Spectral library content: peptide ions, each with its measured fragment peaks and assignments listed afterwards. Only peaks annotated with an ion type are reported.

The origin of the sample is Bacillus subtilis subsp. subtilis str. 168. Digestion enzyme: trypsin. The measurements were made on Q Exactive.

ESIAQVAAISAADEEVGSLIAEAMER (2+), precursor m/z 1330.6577
{175.119, 31} (y1)
{200.103, 35} (internal-AQ)
{299.171, 23} (internal-AQV)
{312.156, 33} (b3-H2O)
{330.166, 21} (b3)
{370.207, 16} (internal-AQVA)
{383.194, 22} (b4-H2O)
{400.218, 15} (internal-SIAQ)
{401.205, 14} (b4)
{506.240, 48} (y4)
{511.253, 31} (b5-H2O)
{529.263, 22} (b5)
{610.318, 37} (b6-H2O)
{628.330, 18} (b6)
{635.281, 16} (y5)
{681.358, 18} (b7-H2O)
{699.367, 23} (b7)
{706.321, 50} (y6)
{752.393, 36} (b8-H2O)
{770.406, 42} (b8)
{819.401, 24} (y7)
{932.494, 16} (y8)
{1076.538, 74} (y10)
{1175.608, 31} (y11)
{1304.638, 22} (y12)
{1433.674, 18} (y13)
{1548.728, 28} (y14)
{1619.760, 61} (y15)
{1690.781, 52} (y16)
{1777.832, 100} (y17)
{1890.915, 24} (y18)
{1961.929, 37} (y19)
{2032.972, 17} (y20)
Confidence in the match: near certain

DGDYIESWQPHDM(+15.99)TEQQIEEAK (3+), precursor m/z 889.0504
{129.102, 12} (y1-H2O)
{136.076, 89} (immonium Y)
{145.061, 6} (a2)
{147.113, 12} (y1)
{159.091, 14} (immonium W)
{173.056, 18} (b2)
{218.150, 18} (y2)
{235.119, 10} (internal-PH)
{243.134, 6} (internal-IE)
{249.160, 16} (internal-YI-CO)
{251.103, 9} (internal-DY-CO)
{274.119, 7} (internal-SW)
{277.154, 6} (internal-YI)
{279.096, 6} (internal-DY)
{288.083, 100} (b3)
{315.144, 8} (internal-WQ)
{329.182, 16} (y3-H2O)
{347.193, 8} (y3)
{423.151, 31} (a4)
{451.146, 31} (b4)
{476.236, 13} (y4)
{841.877, 7} (y14-NH3²⁺)
{1042.455, 6} (y17-H2O²⁺)
{1474.645, 7} (y12)
{1507.700, 13} (y13-CH4SO)
{1571.702, 56} (y13)
{1972.874, 9} (y16)
{2101.911, 14} (y17)
Confidence in the match: near certain